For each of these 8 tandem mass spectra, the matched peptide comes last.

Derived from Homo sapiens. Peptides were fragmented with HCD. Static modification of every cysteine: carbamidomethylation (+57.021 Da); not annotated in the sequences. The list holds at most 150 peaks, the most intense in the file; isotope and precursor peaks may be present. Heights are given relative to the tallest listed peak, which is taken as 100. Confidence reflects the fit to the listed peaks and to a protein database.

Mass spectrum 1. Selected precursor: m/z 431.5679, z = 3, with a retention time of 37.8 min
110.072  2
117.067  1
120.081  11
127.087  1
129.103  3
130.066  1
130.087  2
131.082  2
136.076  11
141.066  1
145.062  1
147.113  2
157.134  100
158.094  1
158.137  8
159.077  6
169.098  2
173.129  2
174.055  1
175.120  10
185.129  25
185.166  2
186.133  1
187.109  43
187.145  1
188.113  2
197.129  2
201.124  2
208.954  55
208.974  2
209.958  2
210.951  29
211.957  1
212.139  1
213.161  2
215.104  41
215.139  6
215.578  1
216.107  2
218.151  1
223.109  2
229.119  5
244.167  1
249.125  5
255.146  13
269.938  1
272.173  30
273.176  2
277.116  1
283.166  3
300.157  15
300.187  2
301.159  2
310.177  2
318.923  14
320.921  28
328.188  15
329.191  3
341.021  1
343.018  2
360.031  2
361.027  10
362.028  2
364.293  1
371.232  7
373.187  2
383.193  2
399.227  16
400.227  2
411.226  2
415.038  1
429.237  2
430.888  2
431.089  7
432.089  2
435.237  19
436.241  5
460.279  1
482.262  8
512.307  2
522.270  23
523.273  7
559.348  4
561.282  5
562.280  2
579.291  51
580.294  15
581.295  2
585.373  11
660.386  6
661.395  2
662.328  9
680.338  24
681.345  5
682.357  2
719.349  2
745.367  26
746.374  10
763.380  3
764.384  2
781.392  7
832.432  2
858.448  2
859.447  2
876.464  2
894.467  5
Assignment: AIDVLTTGSYPR
Probability correct: 99%
Taxon: Homo sapiens
Identified fragments: 175.120 y1, 272.173 y2, 435.237 y3, 522.270 y4, 579.291 y5, 680.338 y6, 781.392 y7, 894.467 y8, 185.129 b2, 300.157 b3, 399.227 b4, 512.307 b5, 158.094 y1-NH3, 255.146 y2-NH3, 561.282 y5-H2O, 662.328 y6-H2O, 763.380 y7-H2O, 876.464 y8-H2O, 157.134 a2, 371.232 a4, 117.067 internal GS-CO, 131.082 internal TG-CO, 141.066 internal TG-H2O, 145.062 internal GS, 159.077 internal TG, 185.166 internal VL-CO, 187.109 internal DV-CO, 187.145 internal LT-CO, 197.129 internal LT-H2O, 201.124 internal ID-CO, 213.161 internal VL, 215.104 internal DV, 215.139 internal LT, 229.119 internal ID, 328.188 internal IDV, 429.237 internal DVLT, 136.076 immonium Y, 158.137 a2 isotope, 186.133 b2 isotope, 188.113 internal DV-CO isotope, 216.107 internal DV isotope, 273.176 y2 isotope, 301.159 b3 isotope, 329.191 internal IDV isotope, 400.227 b4 isotope, 436.241 y3 isotope, 523.273 y4 isotope, 562.280 y5-H2O isotope, 580.294 y5 isotope, 581.295 y5 2nd isotope, 681.345 y6 isotope, 764.384 y7-H2O isotope

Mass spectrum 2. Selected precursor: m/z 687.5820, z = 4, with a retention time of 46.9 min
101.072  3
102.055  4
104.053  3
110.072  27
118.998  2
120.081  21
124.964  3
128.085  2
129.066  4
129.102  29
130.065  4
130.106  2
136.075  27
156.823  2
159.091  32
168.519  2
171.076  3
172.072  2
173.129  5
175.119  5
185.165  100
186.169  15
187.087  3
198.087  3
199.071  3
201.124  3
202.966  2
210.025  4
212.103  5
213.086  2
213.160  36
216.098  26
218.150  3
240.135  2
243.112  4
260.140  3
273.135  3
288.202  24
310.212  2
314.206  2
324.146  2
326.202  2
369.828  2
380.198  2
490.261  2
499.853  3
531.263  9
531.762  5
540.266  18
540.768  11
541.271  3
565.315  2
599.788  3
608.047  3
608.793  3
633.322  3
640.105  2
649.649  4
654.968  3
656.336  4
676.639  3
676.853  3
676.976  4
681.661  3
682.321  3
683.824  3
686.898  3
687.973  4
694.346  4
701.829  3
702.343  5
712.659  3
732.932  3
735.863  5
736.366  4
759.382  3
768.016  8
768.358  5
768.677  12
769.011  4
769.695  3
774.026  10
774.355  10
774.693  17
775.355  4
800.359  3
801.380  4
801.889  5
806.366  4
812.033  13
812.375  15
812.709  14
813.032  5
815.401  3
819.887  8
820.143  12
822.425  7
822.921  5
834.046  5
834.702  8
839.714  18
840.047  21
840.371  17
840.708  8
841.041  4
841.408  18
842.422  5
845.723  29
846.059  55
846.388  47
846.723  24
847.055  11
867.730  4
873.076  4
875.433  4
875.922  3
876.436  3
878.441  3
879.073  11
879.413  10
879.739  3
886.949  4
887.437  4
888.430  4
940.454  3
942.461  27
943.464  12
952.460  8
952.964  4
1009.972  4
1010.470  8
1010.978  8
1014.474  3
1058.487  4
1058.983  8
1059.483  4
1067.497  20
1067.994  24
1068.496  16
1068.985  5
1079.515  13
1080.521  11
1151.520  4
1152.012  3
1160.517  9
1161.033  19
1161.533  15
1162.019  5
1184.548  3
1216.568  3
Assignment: IVTNWDDMEKIWHHTFYNELR
Probability correct: 99%
Identified fragments: 175.119 y1, 288.202 y2, 694.346 y5, 841.408 y6, 942.461 y7, 1079.515 y8, 540.266 y8++, 1216.568 y9, 608.793 y9++, 701.829 y10++, 822.425 y12++, 886.949 y13++, 952.460 y14++, 1009.972 y15++, 1067.497 y16++, 1160.517 y17++, 774.026 y17+++, 812.033 y18+++, 845.723 y19+++, 213.160 b2, 314.206 b3, 531.263 y8-H2O++, 599.788 y9-H2O++, 878.441 y13-NH3++, 1058.487 y16-H2O++, 1058.983 y16-NH3++, 1151.520 y17-H2O++, 185.165 a2, 198.087 internal TN-H2O, 216.098 internal TN, 324.146 internal WH, 102.055 immonium E, 104.053 immonium M, 110.072 immonium H, 120.081 immonium F, 136.075 immonium Y, 159.091 immonium W, 186.169 a2 isotope, 531.762 y8-H2O++ isotope, 540.768 y8++ isotope, 541.271 y8++ 2nd isotope, 774.355 y17+++ isotope, 774.693 y17+++ 2nd isotope, 812.375 y18+++ isotope, 812.709 y18+++ 2nd isotope, 822.921 y12++ isotope, 846.059 y19+++ isotope, 846.388 y19+++ 2nd isotope, 846.723 y19+++ 3rd isotope, 943.464 y7 isotope, 952.964 y14++ isotope, 1010.470 y15++ isotope, 1010.978 y15++ 2nd isotope, 1059.483 y16-NH3++ isotope, 1067.994 y16++ isotope, 1068.496 y16++ 2nd isotope, 1080.521 y8 isotope, 1152.012 y17-H2O++ isotope

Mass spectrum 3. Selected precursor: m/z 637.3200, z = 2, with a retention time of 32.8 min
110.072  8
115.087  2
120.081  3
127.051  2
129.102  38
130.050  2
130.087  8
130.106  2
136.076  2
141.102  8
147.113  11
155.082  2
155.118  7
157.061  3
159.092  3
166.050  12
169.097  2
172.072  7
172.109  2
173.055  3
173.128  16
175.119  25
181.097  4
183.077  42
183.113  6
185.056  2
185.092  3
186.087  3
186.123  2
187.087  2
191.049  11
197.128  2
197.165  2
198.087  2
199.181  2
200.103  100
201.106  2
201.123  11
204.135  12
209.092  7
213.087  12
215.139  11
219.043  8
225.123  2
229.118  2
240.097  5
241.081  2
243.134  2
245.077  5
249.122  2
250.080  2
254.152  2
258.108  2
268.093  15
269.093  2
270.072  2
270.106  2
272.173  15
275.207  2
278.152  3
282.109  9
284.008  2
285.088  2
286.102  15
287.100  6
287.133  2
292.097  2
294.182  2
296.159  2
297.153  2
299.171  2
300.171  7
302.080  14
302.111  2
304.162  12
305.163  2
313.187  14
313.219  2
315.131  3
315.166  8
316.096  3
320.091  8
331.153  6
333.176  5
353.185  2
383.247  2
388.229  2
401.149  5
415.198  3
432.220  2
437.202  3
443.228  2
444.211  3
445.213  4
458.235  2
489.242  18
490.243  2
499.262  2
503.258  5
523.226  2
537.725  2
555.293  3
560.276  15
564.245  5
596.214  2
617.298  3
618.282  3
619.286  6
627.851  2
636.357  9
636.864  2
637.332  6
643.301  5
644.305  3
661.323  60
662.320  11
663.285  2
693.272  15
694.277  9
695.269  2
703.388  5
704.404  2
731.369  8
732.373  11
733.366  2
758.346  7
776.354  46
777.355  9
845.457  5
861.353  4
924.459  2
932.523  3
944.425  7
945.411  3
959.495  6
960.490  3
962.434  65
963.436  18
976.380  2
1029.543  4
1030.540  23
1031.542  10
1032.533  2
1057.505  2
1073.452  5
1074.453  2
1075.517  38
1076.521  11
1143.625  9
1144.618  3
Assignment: (+42.01)-RLWDTAGQER
Probability correct: 99%
Identified fragments: 175.119 y1, 304.162 y2, 432.220 y3, 489.242 y4, 560.276 y5, 661.323 y6, 776.354 y7, 962.434 y8, 1075.517 y9, 287.133 y2-NH3, 415.198 y3-NH3, 758.346 y7-H2O, 944.425 y8-H2O, 945.411 y8-NH3, 1057.505 y9-H2O, 315.131 internal GQE, 159.092 immonium W, 305.163 y2 isotope, 490.243 y4 isotope, 662.320 y6 isotope, 777.355 y7 isotope, 963.436 y8 isotope, 1076.521 y9 isotope

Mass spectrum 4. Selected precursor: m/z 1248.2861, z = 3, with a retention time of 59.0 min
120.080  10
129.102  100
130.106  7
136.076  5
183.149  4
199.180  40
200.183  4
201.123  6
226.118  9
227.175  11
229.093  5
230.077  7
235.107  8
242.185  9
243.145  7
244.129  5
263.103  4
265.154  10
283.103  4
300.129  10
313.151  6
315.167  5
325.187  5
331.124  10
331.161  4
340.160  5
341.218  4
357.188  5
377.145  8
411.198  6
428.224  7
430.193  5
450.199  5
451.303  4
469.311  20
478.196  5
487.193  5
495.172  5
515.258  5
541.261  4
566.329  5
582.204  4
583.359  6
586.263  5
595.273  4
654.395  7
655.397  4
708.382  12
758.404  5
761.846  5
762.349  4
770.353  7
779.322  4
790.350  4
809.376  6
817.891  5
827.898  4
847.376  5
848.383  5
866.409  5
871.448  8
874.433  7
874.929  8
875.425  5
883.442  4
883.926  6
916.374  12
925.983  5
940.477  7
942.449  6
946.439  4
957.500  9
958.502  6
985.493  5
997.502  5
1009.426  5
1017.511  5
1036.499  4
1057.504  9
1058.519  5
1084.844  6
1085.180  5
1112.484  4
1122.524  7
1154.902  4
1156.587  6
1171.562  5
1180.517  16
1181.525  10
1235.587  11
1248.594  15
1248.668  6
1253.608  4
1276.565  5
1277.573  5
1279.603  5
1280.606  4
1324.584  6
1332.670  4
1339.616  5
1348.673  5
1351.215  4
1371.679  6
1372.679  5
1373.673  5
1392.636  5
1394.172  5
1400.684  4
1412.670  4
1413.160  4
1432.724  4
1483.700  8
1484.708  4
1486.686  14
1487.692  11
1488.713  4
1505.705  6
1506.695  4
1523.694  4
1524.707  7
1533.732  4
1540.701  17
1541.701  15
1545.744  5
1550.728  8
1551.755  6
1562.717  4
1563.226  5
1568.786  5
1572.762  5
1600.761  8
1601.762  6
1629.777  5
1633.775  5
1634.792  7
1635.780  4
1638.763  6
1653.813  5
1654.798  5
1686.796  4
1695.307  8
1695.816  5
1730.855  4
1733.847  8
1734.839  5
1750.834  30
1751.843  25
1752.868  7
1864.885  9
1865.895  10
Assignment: LIKNNASTDYDLSDKSINPLGGFVHYGEVTNDFV
Probability correct: 99%
Taxon: Homo sapiens
Identified fragments: 265.154 y2, 595.273 y5, 1180.517 y10, 1279.603 y11, 1483.700 y13, 1540.701 y14, 1653.813 y15, 1750.834 y16, 1864.885 y17, 227.175 b2, 469.311 b4, 583.359 b5, 654.395 b6, 957.500 b9, 1235.587 b11, 1348.673 b12, 1550.728 b14, 883.442 b16++, 1523.694 y14-NH3, 761.846 y14-H2O++, 1733.847 y16-NH3, 451.303 b4-H2O, 566.329 b5-NH3, 940.477 b9-NH3, 1533.732 b14-NH3, 874.433 b16-H2O++, 874.929 b16-NH3++, 1036.499 b19-H2O++, 1730.855 b32-H2O++, 199.180 a2, 300.129 internal NNA, 313.151 internal SDK-H2O, 315.167 internal SIN, 325.187 internal INP, 331.124 internal TND, 331.161 internal SDK, 357.188 internal KNN, 377.145 internal NDF, 428.224 internal KNNA, 430.193 internal VTND, 478.196 internal TNDF, 487.193 internal HYGE, 495.172 internal TDYD, 120.080 immonium F, 136.076 immonium Y, 200.183 a2 isotope, 655.397 b6 isotope, 762.349 y14-H2O++ isotope, 875.425 b16-NH3++ isotope, 958.502 b9 isotope, 1181.525 y10 isotope, 1280.606 y11 isotope, 1484.708 y13 isotope, 1524.707 y14-NH3 isotope, 1541.701 y14 isotope, 1734.839 y16-NH3 isotope, 1751.843 y16 isotope, 1865.895 y17 isotope

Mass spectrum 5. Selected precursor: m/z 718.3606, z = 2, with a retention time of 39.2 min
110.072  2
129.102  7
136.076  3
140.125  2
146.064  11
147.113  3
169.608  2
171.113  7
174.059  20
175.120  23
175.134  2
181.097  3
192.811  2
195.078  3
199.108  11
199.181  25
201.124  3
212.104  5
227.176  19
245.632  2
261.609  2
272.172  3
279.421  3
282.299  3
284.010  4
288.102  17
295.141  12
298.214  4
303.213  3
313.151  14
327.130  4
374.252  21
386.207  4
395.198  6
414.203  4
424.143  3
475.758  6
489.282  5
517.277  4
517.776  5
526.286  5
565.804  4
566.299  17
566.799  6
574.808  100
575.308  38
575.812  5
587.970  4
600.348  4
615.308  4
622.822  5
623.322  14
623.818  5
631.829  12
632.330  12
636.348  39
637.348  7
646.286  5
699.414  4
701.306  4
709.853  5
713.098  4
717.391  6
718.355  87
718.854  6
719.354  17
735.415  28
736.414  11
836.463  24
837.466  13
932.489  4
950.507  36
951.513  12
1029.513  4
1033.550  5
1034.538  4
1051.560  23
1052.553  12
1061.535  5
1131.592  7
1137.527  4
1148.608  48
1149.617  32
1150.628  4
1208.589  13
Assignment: (+42.01)-MNPTNTVFDAKR
Probability correct: 99%
Taxon: Homo sapiens
Identified fragments: 175.120 y1, 303.213 y2, 374.252 y3, 489.282 y4, 636.348 y5, 735.415 y6, 836.463 y7, 950.507 y8, 475.758 y8++, 1051.560 y9, 526.286 y9++, 1148.608 y10, 574.808 y10++, 631.829 y11++, 174.059 b1, 288.102 b2, 932.489 y8-H2O, 1033.550 y9-H2O, 1034.538 y9-NH3, 517.277 y9-H2O++, 1131.592 y10-NH3, 565.804 y10-H2O++, 566.299 y10-NH3++, 622.822 y11-H2O++, 623.322 y11-NH3++, 146.064 a1, 718.355 p++, 171.113 internal PT-CO, 181.097 internal PT-H2O, 199.108 internal PT, 201.124 internal TV, 212.104 internal NP, 295.141 internal NPT-H2O, 313.151 internal NPT, 517.776 y9-H2O++ isotope, 566.799 y10-NH3++ isotope, 575.308 y10++ isotope, 575.812 y10++ 2nd isotope, 623.818 y11-NH3++ isotope, 632.330 y11++ isotope, 637.348 y5 isotope, 718.854 p++ isotope, 736.414 y6 isotope, 837.466 y7 isotope, 951.513 y8 isotope, 1149.617 y10 isotope, 1150.628 y10 2nd isotope

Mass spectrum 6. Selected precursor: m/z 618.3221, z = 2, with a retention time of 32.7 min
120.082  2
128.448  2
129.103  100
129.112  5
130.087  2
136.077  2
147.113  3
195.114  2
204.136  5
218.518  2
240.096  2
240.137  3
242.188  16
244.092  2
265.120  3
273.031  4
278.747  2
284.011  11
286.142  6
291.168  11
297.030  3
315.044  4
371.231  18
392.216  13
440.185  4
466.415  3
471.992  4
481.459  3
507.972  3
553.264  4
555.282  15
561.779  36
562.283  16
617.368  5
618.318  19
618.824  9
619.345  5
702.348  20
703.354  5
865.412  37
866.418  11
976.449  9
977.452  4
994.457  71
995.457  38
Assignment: IKEYFYTSGK
Probability correct: 99%
Taxon: Homo sapiens
Identified fragments: 147.113 y1, 204.136 y2, 291.168 y3, 392.216 y4, 555.282 y5, 702.348 y6, 865.412 y7, 994.457 y8, 561.779 y9++, 242.188 b2, 371.231 b3, 129.103 y1-H2O, 130.087 y1-NH3, 976.449 y8-H2O, 553.264 y9-NH3++, 618.318 p++, 265.120 internal YT, 440.185 internal EYF, 120.082 immonium F, 136.077 immonium Y, 562.283 y9++ isotope, 618.824 p++ isotope, 703.354 y6 isotope, 866.418 y7 isotope, 977.452 y8-H2O isotope, 995.457 y8 isotope

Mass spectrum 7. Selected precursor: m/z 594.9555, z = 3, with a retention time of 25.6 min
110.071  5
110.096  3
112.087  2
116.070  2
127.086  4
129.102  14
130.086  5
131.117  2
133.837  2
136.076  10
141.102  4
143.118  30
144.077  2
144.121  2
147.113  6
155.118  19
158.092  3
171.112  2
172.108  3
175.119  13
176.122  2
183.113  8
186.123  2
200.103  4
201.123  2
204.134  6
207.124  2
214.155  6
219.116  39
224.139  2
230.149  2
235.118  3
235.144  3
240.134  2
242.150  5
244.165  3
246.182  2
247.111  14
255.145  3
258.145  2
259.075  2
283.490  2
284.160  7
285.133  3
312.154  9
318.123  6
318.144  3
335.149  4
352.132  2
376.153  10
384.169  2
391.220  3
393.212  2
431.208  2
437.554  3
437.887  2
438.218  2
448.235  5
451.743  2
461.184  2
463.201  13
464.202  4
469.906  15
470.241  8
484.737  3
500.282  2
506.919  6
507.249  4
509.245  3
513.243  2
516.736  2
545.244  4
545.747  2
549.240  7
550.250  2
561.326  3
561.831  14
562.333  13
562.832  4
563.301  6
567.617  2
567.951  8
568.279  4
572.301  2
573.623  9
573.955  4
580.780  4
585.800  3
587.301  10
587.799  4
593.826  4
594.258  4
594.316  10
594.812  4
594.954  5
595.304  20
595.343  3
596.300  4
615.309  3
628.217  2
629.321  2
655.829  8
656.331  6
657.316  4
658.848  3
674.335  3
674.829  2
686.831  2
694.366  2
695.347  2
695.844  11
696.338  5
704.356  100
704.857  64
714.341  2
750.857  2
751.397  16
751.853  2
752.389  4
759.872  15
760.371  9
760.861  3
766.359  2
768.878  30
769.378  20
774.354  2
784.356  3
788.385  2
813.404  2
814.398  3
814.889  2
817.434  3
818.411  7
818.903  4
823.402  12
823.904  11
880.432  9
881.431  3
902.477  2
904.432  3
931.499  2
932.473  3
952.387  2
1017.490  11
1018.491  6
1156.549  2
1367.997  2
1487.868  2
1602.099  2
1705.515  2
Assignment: M(+15.99)VEPHRHEGVFICR
Probability correct: 99%
Taxon: Homo sapiens
Identified fragments: 175.119 y1, 335.149 y2, 448.235 y3, 694.366 y5, 751.397 y6, 880.432 y7, 1017.490 y8, 509.245 y8++, 587.301 y9++, 655.829 y10++, 704.356 y11++, 469.906 y11+++, 768.878 y12++, 818.411 y13++, 247.111 b2, 376.153 b3, 766.359 b6, 516.736 b8++, 545.244 b9++, 158.092 y1-NH3, 318.123 y2-NH3, 431.208 y3-NH3, 695.347 y11-H2O++, 695.844 y11-NH3++, 759.872 y12-H2O++, 183.113 b2-CH4SO, 312.154 b3-CH4SO, 219.116 a2, 573.623 p-CH4SO+++, 594.954 p+++, 207.124 internal PH-CO, 235.118 internal PH, 391.220 internal PHR, 657.316 internal PHRHE, 714.341 internal PHRHEG, 110.071 immonium H, 112.087 immonium R-NH3, 176.122 y1 isotope, 470.241 y11+++ isotope, 545.747 b9++ isotope, 573.955 p-CH4SO+++ isotope, 587.799 y9++ isotope, 656.331 y10++ isotope, 704.857 y11++ isotope, 760.371 y12-H2O++ isotope, 769.378 y12++ isotope, 881.431 y7 isotope, 1018.491 y8 isotope

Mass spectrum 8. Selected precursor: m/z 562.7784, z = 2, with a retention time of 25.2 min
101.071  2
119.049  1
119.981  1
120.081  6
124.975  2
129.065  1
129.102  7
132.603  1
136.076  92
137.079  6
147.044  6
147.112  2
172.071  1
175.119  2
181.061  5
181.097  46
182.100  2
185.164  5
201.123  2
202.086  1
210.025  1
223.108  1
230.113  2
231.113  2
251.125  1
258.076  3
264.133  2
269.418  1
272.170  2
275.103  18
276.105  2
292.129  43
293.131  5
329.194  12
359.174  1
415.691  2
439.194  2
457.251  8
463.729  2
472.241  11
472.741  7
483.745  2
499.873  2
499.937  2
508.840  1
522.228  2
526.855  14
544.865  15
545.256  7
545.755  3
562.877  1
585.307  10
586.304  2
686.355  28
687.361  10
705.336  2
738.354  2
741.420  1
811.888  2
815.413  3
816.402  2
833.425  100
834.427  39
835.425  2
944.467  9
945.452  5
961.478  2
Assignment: YQFTQQGPR
Probability correct: 99%
Taxon: Homo sapiens
Identified fragments: 175.119 y1, 272.170 y2, 329.194 y3, 457.251 y4, 585.307 y5, 686.355 y6, 833.425 y7, 961.478 y8, 292.129 b2, 439.194 b3, 815.413 y7-H2O, 816.402 y7-NH3, 944.467 y8-NH3, 472.241 y8-H2O++, 275.103 b2-NH3, 522.228 b4-H2O, 264.133 a2, 230.113 internal TQ, 101.071 immonium Q, 120.081 immonium F, 136.076 immonium Y, 137.079 immonium Y isotope, 276.105 b2-NH3 isotope, 293.131 b2 isotope, 472.741 y8-H2O++ isotope, 586.304 y5 isotope, 687.361 y6 isotope, 834.427 y7 isotope, 835.425 y7 2nd isotope